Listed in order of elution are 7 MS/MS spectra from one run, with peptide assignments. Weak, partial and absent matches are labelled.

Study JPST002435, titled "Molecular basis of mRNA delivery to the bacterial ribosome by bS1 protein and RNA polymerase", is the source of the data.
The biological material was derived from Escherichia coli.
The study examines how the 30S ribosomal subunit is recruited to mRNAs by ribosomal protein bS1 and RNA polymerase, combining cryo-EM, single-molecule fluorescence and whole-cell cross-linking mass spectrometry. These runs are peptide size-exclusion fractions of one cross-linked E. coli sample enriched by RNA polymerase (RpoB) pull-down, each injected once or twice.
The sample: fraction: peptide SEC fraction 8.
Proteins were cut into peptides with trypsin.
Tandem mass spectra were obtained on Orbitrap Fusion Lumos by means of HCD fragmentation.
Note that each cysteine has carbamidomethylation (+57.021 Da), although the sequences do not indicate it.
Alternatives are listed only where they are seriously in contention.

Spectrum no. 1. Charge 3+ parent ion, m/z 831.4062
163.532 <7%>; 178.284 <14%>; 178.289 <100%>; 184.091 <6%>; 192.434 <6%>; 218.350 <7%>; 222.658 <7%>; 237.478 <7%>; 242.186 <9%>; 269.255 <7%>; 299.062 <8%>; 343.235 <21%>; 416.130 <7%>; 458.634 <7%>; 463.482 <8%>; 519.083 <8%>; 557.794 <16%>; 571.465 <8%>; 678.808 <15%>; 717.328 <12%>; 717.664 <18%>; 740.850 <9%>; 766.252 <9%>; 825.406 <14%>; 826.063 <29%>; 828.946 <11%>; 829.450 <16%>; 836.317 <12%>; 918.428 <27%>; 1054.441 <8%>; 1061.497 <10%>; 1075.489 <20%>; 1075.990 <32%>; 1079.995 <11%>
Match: RCPFCDVAHGRPVAPDANEPVK (confidence 60%)
Assigned peaks: y3 at 343.24; b11^2 at 678.81; precursor-18^3 at 825.41; y16^2 at 828.95; y16^2 isotope at 829.45; b6 at 836.32; b16^2 at 918.43; b19^2 at 1075.49; b19^2 isotope at 1075.99

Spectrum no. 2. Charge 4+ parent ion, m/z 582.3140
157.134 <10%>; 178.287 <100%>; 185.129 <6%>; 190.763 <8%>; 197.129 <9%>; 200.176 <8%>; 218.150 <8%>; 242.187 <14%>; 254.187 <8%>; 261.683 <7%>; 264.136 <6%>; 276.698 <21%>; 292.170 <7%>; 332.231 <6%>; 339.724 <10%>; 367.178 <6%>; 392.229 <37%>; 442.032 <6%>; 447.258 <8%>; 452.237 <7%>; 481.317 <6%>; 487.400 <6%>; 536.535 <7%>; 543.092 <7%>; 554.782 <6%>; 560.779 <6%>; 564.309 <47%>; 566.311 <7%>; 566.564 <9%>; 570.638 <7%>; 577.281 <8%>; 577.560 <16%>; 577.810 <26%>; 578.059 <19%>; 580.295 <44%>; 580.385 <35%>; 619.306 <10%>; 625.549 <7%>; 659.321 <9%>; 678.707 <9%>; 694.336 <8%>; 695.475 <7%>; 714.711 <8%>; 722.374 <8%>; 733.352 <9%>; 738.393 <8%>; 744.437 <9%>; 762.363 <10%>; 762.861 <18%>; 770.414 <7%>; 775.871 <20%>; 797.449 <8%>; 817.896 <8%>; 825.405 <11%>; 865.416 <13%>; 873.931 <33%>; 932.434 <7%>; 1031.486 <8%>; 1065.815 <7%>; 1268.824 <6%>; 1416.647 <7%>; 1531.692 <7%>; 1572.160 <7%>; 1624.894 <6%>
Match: ALKAPVPVYAHVSM[Oxidation]INGDDGKK (confidence 90%)
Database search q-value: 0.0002; Species: Escherichia coli
Assigned peaks: a2 at 157.13; b2 at 185.13; y3 at 332.23; y7^2 at 367.18; y4 at 447.26; b5 at 481.32; precursor-64^4 at 566.31; precursor-64^4 isotope at 566.56; precursor-18^4 at 577.81; precursor-17^4 at 578.06; b6 at 580.39; y6 at 619.31; y13^2 at 694.34; y20^3 at 714.71; y7 at 733.35; y14^2 at 775.87; b15^2 at 797.45; y15^2 at 825.41; y16-17^2 at 865.42; y16^2 at 873.93

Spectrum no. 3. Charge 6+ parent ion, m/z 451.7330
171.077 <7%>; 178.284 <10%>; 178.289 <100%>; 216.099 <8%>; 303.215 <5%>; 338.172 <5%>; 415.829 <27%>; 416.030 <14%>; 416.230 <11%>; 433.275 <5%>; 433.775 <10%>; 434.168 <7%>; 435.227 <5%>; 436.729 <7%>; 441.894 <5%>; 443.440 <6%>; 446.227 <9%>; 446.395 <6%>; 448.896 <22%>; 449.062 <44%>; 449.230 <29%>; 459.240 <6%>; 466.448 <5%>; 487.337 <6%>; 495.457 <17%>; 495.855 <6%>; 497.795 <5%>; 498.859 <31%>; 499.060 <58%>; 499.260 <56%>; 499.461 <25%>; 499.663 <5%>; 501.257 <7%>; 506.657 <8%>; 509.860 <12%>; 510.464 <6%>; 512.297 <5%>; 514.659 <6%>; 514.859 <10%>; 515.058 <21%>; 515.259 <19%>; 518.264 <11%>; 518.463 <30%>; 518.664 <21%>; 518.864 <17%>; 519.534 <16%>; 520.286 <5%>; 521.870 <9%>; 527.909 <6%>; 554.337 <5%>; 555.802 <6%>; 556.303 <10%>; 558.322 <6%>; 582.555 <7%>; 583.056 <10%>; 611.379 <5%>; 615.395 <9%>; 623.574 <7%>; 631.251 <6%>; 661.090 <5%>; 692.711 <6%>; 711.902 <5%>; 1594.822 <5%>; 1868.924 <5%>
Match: TNYDHPSAM[Oxidation]DHSLLLEHLQALKR (confidence 90%)
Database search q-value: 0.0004; Species: Escherichia coli
Assigned peaks: b2 at 216.10; y2 at 303.22; y7^2 at 433.28; precursor-17^6 at 448.90; precursor-17^6 isotope at 449.06; precursor-17^6 2nd isotope at 449.23; y4 at 487.34; y8^2 at 497.80; y9^2 at 554.34; y14^3 at 558.32; y5 at 615.40; b5 at 631.25

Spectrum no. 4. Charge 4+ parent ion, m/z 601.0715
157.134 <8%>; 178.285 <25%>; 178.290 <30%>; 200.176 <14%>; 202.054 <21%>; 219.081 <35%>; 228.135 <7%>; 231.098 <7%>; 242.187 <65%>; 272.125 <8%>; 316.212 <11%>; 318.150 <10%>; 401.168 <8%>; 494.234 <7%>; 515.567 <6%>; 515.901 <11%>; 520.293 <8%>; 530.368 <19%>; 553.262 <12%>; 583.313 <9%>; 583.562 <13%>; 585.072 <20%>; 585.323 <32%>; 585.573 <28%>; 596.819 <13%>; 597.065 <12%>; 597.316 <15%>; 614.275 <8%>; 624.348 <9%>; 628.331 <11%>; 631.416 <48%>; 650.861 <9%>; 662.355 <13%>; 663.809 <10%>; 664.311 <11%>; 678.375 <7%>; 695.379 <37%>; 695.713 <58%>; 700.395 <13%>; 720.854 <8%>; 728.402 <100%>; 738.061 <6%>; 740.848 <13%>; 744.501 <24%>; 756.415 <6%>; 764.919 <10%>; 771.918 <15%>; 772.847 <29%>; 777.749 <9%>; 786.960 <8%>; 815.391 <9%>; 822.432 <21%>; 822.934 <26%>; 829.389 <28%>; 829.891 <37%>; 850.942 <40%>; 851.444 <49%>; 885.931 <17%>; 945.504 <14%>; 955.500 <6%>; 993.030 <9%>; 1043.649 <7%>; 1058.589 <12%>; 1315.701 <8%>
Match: AM[Oxidation]VVDQFREHEGEIITGVVKK (confidence 90%)
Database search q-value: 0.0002; Species: Escherichia coli
Assigned peaks: b2 at 219.08; y6^2 at 316.21; b3 at 318.15; b13^3 at 515.57; b13^3 isotope at 515.90; y5 at 530.37; b14^3 at 553.26; y20^4 at 583.31; y20^4 isotope at 583.56; precursor-64^4 at 585.07; precursor-64^4 isotope at 585.32; precursor-64^4 2nd isotope at 585.57; precursor-17^4 at 596.82; precursor-17^4 isotope at 597.07; precursor-17^4 2nd isotope at 597.32; y6 at 631.42; y17^3 at 662.36; y18^3 at 695.38; y18^3 isotope at 695.71; y19^3 at 728.40; y7 at 744.50; b13^2 at 772.85; b14^2 at 829.39; b14^2 isotope at 829.89; b15^2 at 885.93; y17^2 at 993.03; y10 at 1043.65

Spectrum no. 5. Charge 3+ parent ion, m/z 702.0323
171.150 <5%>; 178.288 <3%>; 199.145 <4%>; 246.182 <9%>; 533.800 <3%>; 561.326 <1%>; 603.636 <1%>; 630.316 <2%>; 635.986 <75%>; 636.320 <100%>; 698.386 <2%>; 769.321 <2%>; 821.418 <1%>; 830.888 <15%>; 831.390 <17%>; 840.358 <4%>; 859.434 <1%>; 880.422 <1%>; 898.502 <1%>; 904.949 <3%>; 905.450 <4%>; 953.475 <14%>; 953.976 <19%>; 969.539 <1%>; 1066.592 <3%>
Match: VVPPEAMENAPASLHSLDVK (confidence 90%)
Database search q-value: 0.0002; Species: Escherichia coli
Assigned peaks: a2 at 171.15; b2 at 199.15; y2 at 246.18; y10^2 at 533.80; y5 at 561.33; y17^3 at 603.64; y18^3 at 635.99; y18^3 isotope at 636.32; y6 at 698.39; y8 at 898.50; y17^2 at 904.95; y17^2 isotope at 905.45; y18^2 at 953.48; y18^2 isotope at 953.98; y9 at 969.54; y10 at 1066.59

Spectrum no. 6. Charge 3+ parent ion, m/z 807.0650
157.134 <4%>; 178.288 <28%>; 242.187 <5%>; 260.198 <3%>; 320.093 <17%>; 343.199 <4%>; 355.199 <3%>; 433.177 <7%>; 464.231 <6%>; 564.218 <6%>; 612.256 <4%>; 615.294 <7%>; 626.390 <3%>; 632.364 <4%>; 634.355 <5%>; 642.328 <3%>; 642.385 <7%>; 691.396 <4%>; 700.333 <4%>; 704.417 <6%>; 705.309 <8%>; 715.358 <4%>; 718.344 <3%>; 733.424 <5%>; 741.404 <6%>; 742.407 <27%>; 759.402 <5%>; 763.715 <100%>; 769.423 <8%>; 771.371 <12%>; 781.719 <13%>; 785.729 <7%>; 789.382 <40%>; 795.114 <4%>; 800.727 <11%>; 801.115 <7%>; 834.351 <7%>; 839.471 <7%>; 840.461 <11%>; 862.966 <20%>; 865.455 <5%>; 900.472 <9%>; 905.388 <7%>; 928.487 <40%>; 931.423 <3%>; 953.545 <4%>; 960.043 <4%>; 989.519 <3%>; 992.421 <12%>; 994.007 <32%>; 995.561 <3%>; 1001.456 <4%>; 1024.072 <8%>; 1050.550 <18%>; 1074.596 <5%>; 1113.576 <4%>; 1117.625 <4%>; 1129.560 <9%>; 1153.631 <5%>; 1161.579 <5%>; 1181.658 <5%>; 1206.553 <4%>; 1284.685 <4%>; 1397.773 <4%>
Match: DGM[Oxidation]LMMIDDNRIDLQPGEVIK (confidence 90%)
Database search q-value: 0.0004; Species: Escherichia coli
Assigned peaks: y2-18 at 242.19; y2 at 260.20; b3 at 320.09; b4 at 433.18; b5 at 564.22; y6 at 642.39; y12^2 at 691.40; precursor-64^3 at 785.73; y15^2 at 862.97; y16^2 at 928.49; y17^2 at 994.01; y18^2 at 1050.55

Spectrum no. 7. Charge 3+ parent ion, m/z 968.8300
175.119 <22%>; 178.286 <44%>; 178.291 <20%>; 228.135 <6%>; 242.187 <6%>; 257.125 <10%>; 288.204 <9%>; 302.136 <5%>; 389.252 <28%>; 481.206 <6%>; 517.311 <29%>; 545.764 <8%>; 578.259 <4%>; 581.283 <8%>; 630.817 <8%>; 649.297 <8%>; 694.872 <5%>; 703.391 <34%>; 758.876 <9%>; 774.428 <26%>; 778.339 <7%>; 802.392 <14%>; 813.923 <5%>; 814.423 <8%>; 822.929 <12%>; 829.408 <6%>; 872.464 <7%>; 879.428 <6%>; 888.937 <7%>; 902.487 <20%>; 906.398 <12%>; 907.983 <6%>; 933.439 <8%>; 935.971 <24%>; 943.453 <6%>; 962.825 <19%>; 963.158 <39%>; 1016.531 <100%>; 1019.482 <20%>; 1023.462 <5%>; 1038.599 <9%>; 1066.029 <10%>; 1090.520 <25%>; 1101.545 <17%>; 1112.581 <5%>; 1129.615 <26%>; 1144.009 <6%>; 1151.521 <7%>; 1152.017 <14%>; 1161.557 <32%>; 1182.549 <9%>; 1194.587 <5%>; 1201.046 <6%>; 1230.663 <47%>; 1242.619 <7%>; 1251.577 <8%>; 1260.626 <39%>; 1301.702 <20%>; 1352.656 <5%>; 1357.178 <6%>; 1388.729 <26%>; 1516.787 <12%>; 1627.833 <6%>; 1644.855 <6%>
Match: FASGSQAEQLAAVQQSATINQAWQTLR (confidence 99%)
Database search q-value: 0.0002; Species: Escherichia coli
Assigned peaks: y1 at 175.12; int. VQ at 228.14; int. QQ at 257.13; y2 at 288.20; y3 at 389.25; y4 at 517.31; b6 at 578.26; b7 at 649.30; y12^2 at 694.87; y5 at 703.39; y6 at 774.43; b8 at 778.34; y14-18^2 at 813.92; y14-17^2 at 814.42; y14^2 at 822.93; y15^2 at 872.46; y7 at 902.49; b9 at 906.40; y16^2 at 907.98; precursor-18^3 at 962.83; precursor-17^3 at 963.16; y8 at 1016.53; b10 at 1019.48; b11 at 1090.52; y9-17 at 1112.58; y9 at 1129.62; b12 at 1161.56; y10 at 1230.66; b13-18 at 1242.62; b13 at 1260.63; y11 at 1301.70; y12 at 1388.73; y13 at 1516.79; y14-17 at 1627.83; y14 at 1644.86